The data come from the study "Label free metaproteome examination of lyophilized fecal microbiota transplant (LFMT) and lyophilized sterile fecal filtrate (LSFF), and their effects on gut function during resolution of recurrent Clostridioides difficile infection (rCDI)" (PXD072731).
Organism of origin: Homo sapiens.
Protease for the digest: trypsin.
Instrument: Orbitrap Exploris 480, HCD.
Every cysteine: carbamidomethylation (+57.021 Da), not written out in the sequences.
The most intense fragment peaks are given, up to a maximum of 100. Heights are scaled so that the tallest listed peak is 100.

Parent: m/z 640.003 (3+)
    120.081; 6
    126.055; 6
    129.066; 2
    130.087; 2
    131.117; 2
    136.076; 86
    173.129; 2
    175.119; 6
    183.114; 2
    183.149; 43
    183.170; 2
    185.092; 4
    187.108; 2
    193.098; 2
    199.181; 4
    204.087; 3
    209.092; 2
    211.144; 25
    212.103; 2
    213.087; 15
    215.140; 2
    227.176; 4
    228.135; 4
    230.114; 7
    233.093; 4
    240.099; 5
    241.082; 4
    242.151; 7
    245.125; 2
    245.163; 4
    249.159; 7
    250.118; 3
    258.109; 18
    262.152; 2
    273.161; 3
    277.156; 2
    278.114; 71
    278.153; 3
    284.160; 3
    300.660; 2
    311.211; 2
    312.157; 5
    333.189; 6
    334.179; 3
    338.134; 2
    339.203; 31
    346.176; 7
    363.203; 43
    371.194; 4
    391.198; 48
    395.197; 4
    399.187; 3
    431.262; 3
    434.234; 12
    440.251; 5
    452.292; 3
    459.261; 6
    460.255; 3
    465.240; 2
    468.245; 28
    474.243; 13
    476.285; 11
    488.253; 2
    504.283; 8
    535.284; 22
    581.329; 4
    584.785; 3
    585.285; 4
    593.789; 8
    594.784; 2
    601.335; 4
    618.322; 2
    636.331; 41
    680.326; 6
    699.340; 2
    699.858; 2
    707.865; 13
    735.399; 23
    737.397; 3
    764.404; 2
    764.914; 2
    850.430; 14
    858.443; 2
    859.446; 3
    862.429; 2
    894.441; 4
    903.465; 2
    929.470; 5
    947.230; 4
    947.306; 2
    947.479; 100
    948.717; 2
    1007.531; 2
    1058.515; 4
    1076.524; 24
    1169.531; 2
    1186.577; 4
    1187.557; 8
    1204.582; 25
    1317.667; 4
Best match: GGYIIPIQEPDVTTTASR (confidence 99%)
Modified residues: none; Explained intensity: 85%; Bonds covered: 15 of 17
Peak identities: 947.48 [y9], 136.08 [imm(Y)], 278.11 [b3], 391.20 [b4], 363.20 [a4], 183.15 [IP-CO internal], 636.33 [y6], 339.20 [PIQ internal], 468.25 [PIQE internal], 1204.58 [y11], 211.14 [IP internal], 1076.52 [y10], 735.40 [y7], 535.28 [y5], 258.11 [QE internal], 213.09 [PD internal], 850.43 [y8], 707.87 [y13++], 474.24 [y9++], 434.23 [y4], 476.29 [a5], 504.28 [b5], 1187.56 [y11-NH3], 593.79 [y11-H2O++], 230.11 [QE-CO internal], 249.16 [YI-CO internal], 242.15 [IQ internal], 175.12 [y1], 333.19 [y3], 680.33 [PIQEPD internal], 929.47 [y9-H2O], 240.10 [QE-H2O internal], 312.16 [PDV internal], 1317.67 [y12], 199.18 [II-CO internal], 1186.58 [y11-H2O], 227.18 [II internal], 371.19 [IQE internal], 185.09 [PD-CO internal], 1058.52 [y10-H2O], 601.34 [b6], 334.18 [GYI internal], 250.12 [a3], 245.13 [y2-NH3], 764.40 [y14++], 262.15 [y2], 465.24 [y9-H2O++], 277.16 [YI internal], 618.32 [y6-H2O]